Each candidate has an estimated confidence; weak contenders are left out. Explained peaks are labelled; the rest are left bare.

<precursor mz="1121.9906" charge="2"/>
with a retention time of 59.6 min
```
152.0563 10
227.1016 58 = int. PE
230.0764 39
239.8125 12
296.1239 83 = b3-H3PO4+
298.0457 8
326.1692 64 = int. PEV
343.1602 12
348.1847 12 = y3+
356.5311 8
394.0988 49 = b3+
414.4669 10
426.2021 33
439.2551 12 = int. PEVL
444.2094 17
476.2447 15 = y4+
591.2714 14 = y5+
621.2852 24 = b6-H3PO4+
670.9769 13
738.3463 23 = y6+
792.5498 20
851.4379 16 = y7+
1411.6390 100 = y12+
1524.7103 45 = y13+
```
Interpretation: S[+79.9663]PEPEVLSTQEDLFDQSNK [good]
Modified residues: phosphorylation on S1 | Elemental formula: C92H144N23O40P | Theoretical neutral mass: 2241.9679 Da | Precursor error: -0.5 ppm | Intensity explained: 74% | Cleavages seen: 8 of 18 | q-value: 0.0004 | From protein: TP53-binding protein 1 (TP53BP1, Q12888) | Taxon: Homo sapiens

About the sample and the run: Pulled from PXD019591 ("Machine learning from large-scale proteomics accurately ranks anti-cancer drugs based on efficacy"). Organism(s): Homo sapiens. The sample: material: cancer cell line. Digestion protease: trypsin. Mass spectrometer: Q Exactive Plus.